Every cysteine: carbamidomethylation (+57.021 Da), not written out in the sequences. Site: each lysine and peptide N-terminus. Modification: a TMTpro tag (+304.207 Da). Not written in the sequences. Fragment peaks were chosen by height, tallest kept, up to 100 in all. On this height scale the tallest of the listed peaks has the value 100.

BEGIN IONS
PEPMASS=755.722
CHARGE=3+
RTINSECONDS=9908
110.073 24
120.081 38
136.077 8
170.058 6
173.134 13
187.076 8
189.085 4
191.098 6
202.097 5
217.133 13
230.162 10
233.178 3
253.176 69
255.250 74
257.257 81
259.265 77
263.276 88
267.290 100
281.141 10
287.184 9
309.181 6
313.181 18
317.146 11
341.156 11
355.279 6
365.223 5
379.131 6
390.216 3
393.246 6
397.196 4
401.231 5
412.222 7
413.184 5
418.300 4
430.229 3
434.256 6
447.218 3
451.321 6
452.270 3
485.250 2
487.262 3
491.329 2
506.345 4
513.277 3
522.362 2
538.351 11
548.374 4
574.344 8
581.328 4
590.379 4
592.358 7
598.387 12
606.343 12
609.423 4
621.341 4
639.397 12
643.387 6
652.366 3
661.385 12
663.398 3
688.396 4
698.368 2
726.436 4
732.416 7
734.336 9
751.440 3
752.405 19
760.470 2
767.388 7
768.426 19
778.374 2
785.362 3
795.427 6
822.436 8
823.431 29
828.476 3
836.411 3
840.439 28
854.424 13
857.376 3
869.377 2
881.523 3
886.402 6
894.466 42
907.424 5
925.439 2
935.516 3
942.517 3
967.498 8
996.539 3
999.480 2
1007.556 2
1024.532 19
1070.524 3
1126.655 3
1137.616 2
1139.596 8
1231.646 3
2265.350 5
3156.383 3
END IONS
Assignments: 894.466 = b6, 823.431 = b5, 110.073 = immonium H, 752.405 = b4, 574.344 = b3-H2O, 592.358 = b3, 886.402 = y7, 418.300 = b1, 785.362 = y6, 1070.524 = y9, 999.480 = y8, 869.377 = y7-NH3, 1007.556 = b7
Peptide matches:
- LSSCAALTSALTELNHCL (0.90)
Calculated monoisotopic mass: 2264.1465 Da | Backbone bonds with an ion: 10 of 17 | Precursor neutral mass: 2264.144 Da | Peptide ends: one end was not made by the enzyme

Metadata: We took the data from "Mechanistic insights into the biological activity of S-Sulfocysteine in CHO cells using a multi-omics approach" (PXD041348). The biological material was derived from Cricetulus griseus. The sample: run type: fraction series; strain: CHO-K1 GS; material: cells; extract: tryptic peptides, high pH reversed-phase fraction; fraction: fraction 3. The proteins were cleaved with trypsin. Acquisition instrument: timsTOF Pro.